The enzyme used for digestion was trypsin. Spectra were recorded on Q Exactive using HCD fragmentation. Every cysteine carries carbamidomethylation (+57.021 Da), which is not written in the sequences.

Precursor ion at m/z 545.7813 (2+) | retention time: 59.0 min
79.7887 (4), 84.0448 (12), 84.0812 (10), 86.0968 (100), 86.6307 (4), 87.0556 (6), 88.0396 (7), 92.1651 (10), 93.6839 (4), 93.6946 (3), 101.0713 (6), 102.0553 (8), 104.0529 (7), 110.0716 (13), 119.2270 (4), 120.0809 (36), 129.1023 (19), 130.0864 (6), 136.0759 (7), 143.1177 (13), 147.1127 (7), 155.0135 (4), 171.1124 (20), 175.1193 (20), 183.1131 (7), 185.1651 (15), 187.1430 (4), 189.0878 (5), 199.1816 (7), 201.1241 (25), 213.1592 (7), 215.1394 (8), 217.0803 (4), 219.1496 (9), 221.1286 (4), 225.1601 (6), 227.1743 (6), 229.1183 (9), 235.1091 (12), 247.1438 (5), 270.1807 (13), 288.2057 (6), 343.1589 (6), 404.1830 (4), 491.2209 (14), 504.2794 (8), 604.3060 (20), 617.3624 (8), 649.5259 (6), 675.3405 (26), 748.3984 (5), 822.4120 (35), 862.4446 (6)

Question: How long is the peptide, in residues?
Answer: A total of 9 residues.

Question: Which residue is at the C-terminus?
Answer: It is arginine (R).

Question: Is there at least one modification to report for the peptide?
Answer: No modifications to list.

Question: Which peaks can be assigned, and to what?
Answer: 175.1193 -> y1, 288.2057 -> y2, 504.2794 -> y4, 617.3624 -> y5, 748.3984 -> y6, 862.4446 -> y7, 229.1183 -> b2, 343.1589 -> b3, 201.1241 -> a2, 84.0448 -> imm(E-H2O), 86.0968 -> imm(L/I), 87.0556 -> imm(N), 88.0396 -> imm(D), 102.0553 -> imm(E), 104.0529 -> imm(M)

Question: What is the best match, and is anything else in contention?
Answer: LDNMLSELR [99%]
Probable co-eluting peptide: GLVFAISNDR, charge 2, m/z 546.29; its peaks: 171.1124 -> b2, 270.1807 -> b3, 491.2209 -> y4, 604.3060 -> y5, 675.3405 -> y6, 822.4120 -> y7